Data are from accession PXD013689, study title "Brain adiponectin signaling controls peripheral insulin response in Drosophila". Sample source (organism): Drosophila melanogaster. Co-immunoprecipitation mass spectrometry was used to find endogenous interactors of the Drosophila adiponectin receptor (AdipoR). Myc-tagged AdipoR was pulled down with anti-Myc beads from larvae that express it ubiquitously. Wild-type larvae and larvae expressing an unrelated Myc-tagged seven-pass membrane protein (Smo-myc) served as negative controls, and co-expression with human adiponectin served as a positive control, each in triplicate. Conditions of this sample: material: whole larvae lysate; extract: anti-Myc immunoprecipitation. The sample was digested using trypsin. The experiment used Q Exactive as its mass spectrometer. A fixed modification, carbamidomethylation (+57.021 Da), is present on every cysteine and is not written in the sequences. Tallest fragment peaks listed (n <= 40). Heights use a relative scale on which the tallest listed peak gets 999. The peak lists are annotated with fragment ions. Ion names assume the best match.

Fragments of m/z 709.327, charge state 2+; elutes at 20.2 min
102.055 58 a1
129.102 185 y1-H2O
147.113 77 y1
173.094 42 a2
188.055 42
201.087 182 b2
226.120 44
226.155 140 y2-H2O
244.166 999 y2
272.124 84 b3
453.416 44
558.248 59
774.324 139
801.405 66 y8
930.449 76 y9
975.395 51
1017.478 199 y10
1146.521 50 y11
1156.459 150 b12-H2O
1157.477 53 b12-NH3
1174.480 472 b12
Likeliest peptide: EAAESEDAAKGDPK (confidence 0.99)
PTMs: none
Elemental formula: C57H92N16O26
Intensity explained: 88%
Backbone bonds with an ion: 7 of 13
From protein: Large ribosomal subunit protein eL13 (RpL13, P41126)
Position in protein: 201-214
Neutral mass: 1416.639 Da
Stretches of unproven order: E1-A2, D7-D12